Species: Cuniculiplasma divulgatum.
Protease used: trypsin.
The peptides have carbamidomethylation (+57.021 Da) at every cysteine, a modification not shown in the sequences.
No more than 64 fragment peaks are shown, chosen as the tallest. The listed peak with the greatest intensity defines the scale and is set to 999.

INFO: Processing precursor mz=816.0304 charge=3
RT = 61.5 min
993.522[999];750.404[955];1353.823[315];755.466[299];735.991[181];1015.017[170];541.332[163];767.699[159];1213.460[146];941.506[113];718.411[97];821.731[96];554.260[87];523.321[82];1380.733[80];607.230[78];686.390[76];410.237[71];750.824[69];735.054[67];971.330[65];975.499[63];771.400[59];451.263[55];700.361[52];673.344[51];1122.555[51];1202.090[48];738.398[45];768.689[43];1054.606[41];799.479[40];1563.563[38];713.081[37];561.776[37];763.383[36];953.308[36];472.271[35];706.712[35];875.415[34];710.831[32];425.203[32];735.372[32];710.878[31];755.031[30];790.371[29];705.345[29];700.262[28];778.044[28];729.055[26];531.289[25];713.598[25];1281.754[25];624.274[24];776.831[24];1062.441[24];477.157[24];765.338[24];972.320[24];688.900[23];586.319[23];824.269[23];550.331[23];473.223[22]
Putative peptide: SISGSNIGGIEETQEMLDYCDK
How sure: weak, 60%
Other contenders: n/a
Fragment matches: 700.262 [y5]